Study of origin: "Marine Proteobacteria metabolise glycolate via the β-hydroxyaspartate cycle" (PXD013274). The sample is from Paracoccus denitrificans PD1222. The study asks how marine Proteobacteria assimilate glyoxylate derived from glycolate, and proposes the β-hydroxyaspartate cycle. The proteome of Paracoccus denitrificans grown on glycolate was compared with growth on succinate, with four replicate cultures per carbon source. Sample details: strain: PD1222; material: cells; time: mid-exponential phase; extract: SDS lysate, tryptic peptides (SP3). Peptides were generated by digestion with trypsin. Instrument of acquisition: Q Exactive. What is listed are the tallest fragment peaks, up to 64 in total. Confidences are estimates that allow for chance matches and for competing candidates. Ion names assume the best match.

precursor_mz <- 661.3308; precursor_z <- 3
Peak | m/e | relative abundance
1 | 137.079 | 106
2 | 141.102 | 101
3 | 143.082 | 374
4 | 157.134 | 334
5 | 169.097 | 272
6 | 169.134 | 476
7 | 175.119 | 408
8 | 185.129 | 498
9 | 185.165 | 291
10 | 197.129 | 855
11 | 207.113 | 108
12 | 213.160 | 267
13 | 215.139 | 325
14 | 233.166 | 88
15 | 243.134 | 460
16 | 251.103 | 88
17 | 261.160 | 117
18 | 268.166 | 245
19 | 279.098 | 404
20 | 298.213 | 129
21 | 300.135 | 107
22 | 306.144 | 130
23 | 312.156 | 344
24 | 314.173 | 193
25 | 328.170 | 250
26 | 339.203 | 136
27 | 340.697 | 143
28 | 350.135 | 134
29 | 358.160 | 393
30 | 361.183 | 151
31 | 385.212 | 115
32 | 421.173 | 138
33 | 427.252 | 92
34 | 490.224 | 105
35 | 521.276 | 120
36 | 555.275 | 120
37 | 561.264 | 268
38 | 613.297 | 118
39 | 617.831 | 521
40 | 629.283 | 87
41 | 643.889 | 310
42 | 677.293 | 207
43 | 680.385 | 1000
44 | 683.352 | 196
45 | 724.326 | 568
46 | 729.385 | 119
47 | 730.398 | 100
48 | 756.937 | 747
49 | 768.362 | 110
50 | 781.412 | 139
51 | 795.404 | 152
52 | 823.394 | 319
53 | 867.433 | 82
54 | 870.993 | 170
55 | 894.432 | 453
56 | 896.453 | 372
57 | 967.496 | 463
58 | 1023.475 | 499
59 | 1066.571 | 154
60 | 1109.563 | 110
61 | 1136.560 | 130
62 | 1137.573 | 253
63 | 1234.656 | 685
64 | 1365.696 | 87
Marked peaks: y(1)+ +R = 175.119; y(6)+ = 680.385; y(6)++ = 340.697; y(7)+ +D = 795.404; y(8)+ +T = 896.453; y(9)+ +A = 967.496; y(10)+ +V = 1066.571; y(12)+ +PA = 1234.656; y(12)++ = 617.831; y(13)+ +M = 1365.696; y(13)++ = 683.352; y(15)++ +PV = 781.412; b(2)+ +AA = 143.082; b(3)+ +Y = 306.144; b(4)+ +D = 421.173; internal PAV = 268.166; internal MPA = 300.135; internal DPV = 312.156; internal PVM = 328.170; internal PAVA = 339.203; internal AYD = 350.135; internal PAVATD = 555.275
Best match: AAYDPVMPAVATDPSHALR
P(correct): 0.99
Modified residues: none
Monoisotopic mass: 1980.9727 Da
Precursor error: -1.1 ppm
Intensity explained: 37%
Bond coverage: 11 of 18
Observed mass: 1980.971 Da
Probable second peptide in the scan: ALIEAVYAEADR, charge 2, m/z 660.84; its peaks: b(2)+ = 185.129; b(3)+ = 298.213; y(3)+ = 361.183; y(4)+ = 490.224; y(5)+ = 561.264; y(6)+ = 724.326; y(7)+ = 823.394; y(8)+ = 894.432; y(9)+ = 1023.475; y(10)+ = 1136.560